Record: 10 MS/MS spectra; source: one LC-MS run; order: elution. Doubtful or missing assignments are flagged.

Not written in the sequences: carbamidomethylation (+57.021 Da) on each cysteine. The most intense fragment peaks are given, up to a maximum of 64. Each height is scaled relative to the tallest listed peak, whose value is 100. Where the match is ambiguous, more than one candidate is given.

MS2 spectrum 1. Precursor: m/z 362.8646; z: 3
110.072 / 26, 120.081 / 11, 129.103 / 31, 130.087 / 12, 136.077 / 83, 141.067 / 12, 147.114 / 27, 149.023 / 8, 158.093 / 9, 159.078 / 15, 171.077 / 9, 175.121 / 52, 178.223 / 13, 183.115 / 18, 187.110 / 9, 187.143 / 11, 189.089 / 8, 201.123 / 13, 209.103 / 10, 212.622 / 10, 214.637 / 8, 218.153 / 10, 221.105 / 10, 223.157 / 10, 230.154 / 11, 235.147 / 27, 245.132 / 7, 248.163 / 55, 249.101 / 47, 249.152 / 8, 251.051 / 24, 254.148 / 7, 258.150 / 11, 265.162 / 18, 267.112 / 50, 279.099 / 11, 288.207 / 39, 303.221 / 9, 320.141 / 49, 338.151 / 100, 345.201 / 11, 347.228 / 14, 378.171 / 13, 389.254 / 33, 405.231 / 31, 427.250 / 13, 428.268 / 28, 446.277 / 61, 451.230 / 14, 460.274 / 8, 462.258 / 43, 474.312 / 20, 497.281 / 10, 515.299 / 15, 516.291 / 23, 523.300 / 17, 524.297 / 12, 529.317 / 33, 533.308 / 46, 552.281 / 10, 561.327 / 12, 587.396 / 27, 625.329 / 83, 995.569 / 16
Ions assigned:
y1: 175.121
y2: 288.207
y3: 389.254
y4: 446.277
y5: 533.308
b2: 267.112
b3: 338.151
b4: 451.230
b5: 552.281
y1-NH3: 158.093
y4-H2O: 428.268
y4-H2O(2+): 214.637
y5-H2O: 515.299
y5-H2O(2+): 258.150
b2-H2O: 249.101
b3-H2O: 320.141
int(GT-H2O): 141.067
int(GT): 159.078
int(TS-H2O): 171.077
int(TS): 189.089
Imm-H: 110.072
Putative IDs:
  EHALTSGTIR with an M+2 precursor: 99%

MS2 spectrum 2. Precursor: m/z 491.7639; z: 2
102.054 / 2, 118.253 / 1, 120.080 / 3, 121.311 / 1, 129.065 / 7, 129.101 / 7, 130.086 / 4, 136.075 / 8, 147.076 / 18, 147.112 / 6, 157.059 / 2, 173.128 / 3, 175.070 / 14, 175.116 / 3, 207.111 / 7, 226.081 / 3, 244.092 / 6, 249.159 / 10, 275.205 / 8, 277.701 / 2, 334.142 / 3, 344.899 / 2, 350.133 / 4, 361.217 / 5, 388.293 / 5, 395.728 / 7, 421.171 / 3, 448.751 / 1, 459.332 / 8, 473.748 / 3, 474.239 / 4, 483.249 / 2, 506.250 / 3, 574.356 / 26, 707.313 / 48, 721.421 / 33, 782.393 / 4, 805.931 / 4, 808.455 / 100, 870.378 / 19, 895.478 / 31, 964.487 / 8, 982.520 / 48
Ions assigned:
y1: 147.112
y2: 275.205
y3: 388.293
y4: 459.332
y5: 574.356
y6: 721.421
y6(2+): 361.217
y7: 808.455
y8: 895.478
b2: 175.070
y1-H2O: 129.101
y1-NH3: 130.086
y7-H2O(2+): 395.728
b2-H2O: 157.059
b3-H2O: 244.092
a2: 147.076
p-NH3(2+): 483.249
p: 982.520
int(SFD): 350.133
int(SFDA): 421.171
Imm-F: 120.080
Putative IDs:
  SSSFDALKK: 99%

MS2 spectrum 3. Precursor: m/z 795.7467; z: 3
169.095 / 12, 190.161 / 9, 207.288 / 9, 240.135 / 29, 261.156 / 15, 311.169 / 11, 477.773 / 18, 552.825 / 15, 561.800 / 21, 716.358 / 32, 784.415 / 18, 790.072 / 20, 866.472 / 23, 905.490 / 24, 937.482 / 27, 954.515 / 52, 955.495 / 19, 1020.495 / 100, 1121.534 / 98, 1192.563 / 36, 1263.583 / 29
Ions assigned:
y2: 261.156
y10: 1020.495
y11: 1121.534
y12: 1192.563
y15(2+): 716.358
b7: 784.415
b9: 954.515
b9(2+): 477.773
b8-NH3: 866.472
b9-NH3: 937.482
p-NH3(3+): 790.072
int(AP): 169.095
int(APA): 240.135
int(APAA): 311.169
Putative IDs:
  QAIKDEVVAPAAATN(deam)GGTNTTINK: 70%
  QAIKDEVVAPAAATNGGTN(deam)TTINK: 10%
Localization is not certain.

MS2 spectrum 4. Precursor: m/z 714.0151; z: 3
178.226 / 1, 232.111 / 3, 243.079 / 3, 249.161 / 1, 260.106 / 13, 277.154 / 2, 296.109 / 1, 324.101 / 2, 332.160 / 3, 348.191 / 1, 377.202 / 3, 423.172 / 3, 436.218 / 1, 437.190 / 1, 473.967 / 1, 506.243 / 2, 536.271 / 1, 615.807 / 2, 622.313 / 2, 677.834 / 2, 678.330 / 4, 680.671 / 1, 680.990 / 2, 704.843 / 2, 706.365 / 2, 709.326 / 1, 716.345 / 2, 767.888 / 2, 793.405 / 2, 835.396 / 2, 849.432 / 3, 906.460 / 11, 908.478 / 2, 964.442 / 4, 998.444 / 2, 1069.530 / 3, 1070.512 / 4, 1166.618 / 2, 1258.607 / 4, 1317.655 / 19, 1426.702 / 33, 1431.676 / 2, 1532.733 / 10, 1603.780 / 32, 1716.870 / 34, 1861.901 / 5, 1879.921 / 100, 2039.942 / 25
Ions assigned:
y3: 377.202
y4: 506.243
y6: 706.365
y7: 835.396
y8: 964.442
y11: 1317.655
y12: 1431.676
y12(2+): 716.345
y13: 1532.733
y14: 1603.780
y15: 1716.870
y16: 1879.921
y17: 2039.942
b2: 260.106
b3: 423.172
y16-H2O: 1861.901
a2: 232.111
int(YL-CO): 249.161
int(YL): 277.154
int(CY): 324.101
int(YLA): 348.191
Putative IDs:
  VCYLATNPQKEETVETEK with an M+1 precursor: 99%

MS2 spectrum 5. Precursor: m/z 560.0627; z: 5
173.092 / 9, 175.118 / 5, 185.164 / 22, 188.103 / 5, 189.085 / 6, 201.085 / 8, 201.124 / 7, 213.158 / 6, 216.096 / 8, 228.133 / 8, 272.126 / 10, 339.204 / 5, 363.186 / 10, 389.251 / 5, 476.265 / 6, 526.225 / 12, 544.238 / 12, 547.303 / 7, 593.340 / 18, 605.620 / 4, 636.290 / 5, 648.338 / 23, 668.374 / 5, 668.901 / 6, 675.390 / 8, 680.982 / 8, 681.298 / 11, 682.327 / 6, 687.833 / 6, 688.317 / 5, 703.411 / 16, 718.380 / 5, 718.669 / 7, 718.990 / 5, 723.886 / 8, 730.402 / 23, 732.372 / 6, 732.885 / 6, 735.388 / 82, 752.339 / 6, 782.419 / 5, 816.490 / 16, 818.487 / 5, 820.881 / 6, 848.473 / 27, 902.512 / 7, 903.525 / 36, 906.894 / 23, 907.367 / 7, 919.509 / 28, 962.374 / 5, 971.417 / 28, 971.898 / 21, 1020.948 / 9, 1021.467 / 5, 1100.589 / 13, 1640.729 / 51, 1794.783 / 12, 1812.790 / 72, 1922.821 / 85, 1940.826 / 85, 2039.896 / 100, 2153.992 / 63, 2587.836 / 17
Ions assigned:
y1: 175.118
y3: 389.251
y5: 593.340
y6: 730.402
y11(2+): 687.833
y12(2+): 752.339
y13: 1640.729
y13(2+): 820.881
y15: 1812.790
y15(2+): 906.894
y16(2+): 971.417
y17(2+): 1020.948
y17(3+): 680.982
y18: 2153.992
y18(3+): 718.669
b2: 228.133
b5: 544.238
y15-H2O: 1794.783
b5-H2O: 526.225
Putative IDs:
  VQDNSVLVEGN(deam)HEEREDDHGFITR: 98%

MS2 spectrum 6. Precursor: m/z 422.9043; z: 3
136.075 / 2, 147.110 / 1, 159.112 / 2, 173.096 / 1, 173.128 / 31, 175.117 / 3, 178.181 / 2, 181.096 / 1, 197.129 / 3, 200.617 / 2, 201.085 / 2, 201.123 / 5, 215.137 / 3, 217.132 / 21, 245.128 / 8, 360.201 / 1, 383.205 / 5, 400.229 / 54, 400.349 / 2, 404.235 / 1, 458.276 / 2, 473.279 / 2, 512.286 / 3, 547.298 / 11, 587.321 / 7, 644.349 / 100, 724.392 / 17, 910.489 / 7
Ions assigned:
y1: 175.117
y3: 360.201
y4: 473.279
y5: 587.321
y6: 724.392
y8: 910.489
y9(2+): 512.286
a2: 215.137
Putative IDs:
  ELLSVHNIGQR with an M+1 precursor: 90%

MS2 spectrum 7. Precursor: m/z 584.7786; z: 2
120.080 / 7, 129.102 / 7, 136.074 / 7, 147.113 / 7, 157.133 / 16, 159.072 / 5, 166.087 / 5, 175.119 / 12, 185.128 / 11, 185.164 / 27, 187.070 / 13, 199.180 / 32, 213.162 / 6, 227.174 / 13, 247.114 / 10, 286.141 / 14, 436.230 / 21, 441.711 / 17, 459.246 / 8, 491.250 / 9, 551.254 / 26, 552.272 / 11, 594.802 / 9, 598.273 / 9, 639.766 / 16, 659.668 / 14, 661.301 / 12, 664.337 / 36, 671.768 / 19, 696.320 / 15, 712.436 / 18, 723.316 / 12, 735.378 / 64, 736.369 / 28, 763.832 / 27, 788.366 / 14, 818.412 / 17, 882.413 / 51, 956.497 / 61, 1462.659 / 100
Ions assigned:
y1: 175.119
y3: 436.230
y4: 551.254
y5: 664.337
y6: 735.378
y7: 882.413
y7(2+): 441.711
y8(2+): 491.250
b2: 187.070
b3: 286.141
y7-CH4SO: 818.412
y8-CH4SO(2+): 459.246
Imm-F: 120.080
Putative IDs:
  GEVM(ox)ALDFNR with an M+1 precursor: 99%

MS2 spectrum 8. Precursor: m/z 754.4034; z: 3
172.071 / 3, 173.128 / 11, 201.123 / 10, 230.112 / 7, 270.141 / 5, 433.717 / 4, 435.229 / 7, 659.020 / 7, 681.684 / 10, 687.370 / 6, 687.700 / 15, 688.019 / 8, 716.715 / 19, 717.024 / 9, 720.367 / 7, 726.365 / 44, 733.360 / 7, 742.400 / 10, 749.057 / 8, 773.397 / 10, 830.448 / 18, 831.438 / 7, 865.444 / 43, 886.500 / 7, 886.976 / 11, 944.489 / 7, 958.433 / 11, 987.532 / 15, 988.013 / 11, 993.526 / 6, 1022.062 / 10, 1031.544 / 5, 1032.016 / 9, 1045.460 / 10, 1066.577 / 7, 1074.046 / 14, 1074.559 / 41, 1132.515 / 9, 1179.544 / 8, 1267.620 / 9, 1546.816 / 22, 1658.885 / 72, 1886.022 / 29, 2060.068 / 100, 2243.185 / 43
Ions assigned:
y8: 865.444
y9: 993.526
y14(2+): 773.397
y15: 1658.885
y16(2+): 886.500
y17: 1886.022
y19: 2060.068
y20(2+): 1074.046
b2: 201.123
b3-H2O: 270.141
a2: 173.128
int(TQ): 230.112
Putative IDs:
  LSSSNILSHTQVKPFSVSSNK with an M+1 precursor: 90%

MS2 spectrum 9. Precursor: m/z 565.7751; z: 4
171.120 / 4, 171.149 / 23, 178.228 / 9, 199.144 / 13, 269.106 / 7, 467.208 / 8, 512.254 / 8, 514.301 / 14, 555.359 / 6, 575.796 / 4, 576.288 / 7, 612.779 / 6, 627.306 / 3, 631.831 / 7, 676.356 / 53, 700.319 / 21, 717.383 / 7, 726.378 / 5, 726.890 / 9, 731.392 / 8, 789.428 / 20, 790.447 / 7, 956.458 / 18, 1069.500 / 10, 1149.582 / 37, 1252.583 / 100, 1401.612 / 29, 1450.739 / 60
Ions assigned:
y6: 676.356
y7: 789.428
b2: 269.106
b8(2+): 512.254
b10: 1252.583
b11(2+): 700.319
b11(3+): 467.208
Putative IDs:
  MHLIDHIYDNM(ox)AIDEATIK with an M+1 precursor: 75%
  M(ox)HLIDHIYDNMAIDEATIK with an M+1 precursor: 5%
Localization is not certain.

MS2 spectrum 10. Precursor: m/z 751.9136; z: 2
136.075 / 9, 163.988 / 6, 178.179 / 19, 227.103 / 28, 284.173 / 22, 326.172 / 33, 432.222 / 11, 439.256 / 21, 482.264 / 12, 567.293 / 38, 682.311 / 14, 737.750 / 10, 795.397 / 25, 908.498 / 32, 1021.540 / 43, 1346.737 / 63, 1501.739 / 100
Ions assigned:
y2: 284.173
y5: 567.293
y6: 682.311
y7: 795.397
y8: 908.498
y12: 1346.737
b5: 482.264
int(PE): 227.103
int(VPE): 326.172
int(PEVI): 439.256
Putative IDs:
  GVPEVIIIDPAN(deam)HK: 95%

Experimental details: The sample derives from Drosophila melanogaster. Affinity purification coupled to mass spectrometry was used to identify proteins associated with four Polycomb Response Element DNA-binding factors (Combgap, Psq, Zeste and Adf1) in Drosophila. Nuclear extracts from S2 cells were immunoprecipitated with polyclonal antibodies against each factor or with non-immune rabbit IgG as a control, each in triplicate. Experimental condition: strain: S2 cells; material: nuclear extract; extract: immunoprecipitation eluate. The protease here was trypsin. Spectrometer: Orbitrap Fusion Lumos.